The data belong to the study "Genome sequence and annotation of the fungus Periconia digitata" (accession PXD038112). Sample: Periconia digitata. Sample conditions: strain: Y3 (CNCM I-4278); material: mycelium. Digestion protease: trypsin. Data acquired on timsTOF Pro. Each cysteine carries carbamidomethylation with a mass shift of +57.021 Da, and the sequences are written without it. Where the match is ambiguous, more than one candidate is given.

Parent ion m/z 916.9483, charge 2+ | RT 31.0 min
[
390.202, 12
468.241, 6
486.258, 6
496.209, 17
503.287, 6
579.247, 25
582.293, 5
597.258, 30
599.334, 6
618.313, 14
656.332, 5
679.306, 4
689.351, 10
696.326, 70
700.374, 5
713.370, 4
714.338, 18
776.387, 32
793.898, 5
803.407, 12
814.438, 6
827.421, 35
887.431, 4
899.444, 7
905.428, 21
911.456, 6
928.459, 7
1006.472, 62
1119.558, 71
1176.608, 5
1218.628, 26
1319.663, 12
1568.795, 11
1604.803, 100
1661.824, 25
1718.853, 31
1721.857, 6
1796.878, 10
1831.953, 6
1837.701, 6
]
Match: [+43.0058]-ANPSTTVITESADISQR (fairly confident, 85%); alternatively something else (doubtful, 15%)
Modified residues: carbamylation on the N-terminus
Monoisotopic mass: 1831.8912 Da
Precursor error: -5.0 ppm
Matched intensity: 80%
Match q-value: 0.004
Protein: NAD(P)-binding protein (PDIGIT_LOCUS2719, A0A9W4XR56)
Location: 88-104
Observed mass: 1831.882 Da
Assigned peaks: 390.202: y3, 486.258: y4-NH3, 496.209: b5-H2O, 503.287: y4, 597.258: b6-H2O, 599.334: int. PSTTVI, 618.313: y5, 689.351: y6, 696.326: b7-H2O, 714.338: b7, 776.387: y7, 793.898: y15-H2O++, 827.421: b8, 887.431: y8-H2O, 905.428: y8, 911.456: b9-NH3, 928.459: b9, 1006.472: y9, 1119.558: y10, 1218.628: y11, 1319.663: y12, 1604.803: y15, 1718.853: y16